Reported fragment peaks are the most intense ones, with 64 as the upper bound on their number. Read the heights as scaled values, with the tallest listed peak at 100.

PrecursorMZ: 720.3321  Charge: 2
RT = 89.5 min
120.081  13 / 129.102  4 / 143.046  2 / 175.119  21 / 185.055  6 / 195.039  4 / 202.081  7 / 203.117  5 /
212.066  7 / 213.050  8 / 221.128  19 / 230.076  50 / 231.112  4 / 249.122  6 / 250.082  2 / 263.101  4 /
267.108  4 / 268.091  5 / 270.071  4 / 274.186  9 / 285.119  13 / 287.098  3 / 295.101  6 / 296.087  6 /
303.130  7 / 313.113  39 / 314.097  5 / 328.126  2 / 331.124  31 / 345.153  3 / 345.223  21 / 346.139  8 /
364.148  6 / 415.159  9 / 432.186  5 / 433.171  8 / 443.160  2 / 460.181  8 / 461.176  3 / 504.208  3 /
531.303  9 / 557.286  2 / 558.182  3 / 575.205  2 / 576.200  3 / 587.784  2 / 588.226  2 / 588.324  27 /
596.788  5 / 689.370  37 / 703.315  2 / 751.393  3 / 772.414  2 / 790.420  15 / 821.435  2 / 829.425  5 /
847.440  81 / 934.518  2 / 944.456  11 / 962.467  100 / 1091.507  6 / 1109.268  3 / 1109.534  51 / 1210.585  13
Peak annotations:
ion	m/z
imm(F)	120.081
y1+	175.119
a2+	202.081
b2-H2O+	212.066
b2-NH3+	213.050
int(TF-CO)	221.128
b2+	230.076
int(TF-H2O)	231.112
int(TF)	249.122
int(FD)	263.101
y2+	274.186
a3+	303.130
b3-H2O+	313.113
b3-NH3+	314.097
b3+	331.124
int(TGW)	345.153
y3+	345.223
int(TFD-H2O)	346.139
int(TFD)	364.148
b4-H2O+	460.181
y4+	531.303
b5-H2O+	575.205
y5+	588.324
y11-H2O++	596.788
y6+	689.370
y7-H2O+	772.414
y7+	790.420
y8-H2O+	829.425
y8+	847.440
y9-H2O+	944.456
y9+	962.467
y10+	1109.534
y11+	1210.585
Sequence: DNTFDGTTGWAVR (high, 99%)
Monoisotopic mass: 1438.6477 Da; Intensity explained: 83%; Cleavages seen: 11 of 12; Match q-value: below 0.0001; Source protein: Uncharacterized protein (BATR1942_03655, A0ABM5LV06); Residues: 354-366; Species: Bacillus atrophaeus; Precursor neutral mass: 1438.650 Da; Order taken from the database: D1-N2

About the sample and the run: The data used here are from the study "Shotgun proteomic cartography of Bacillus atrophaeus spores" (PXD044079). Sample from Bacillus atrophaeus ATCC 9372. Recorded for this sample: strain: ATCC 9372; material: spores; extract: SDS-PAGE single band, trypsin digest. The sample was digested using trypsin. The instrument used was Q Exactive HF.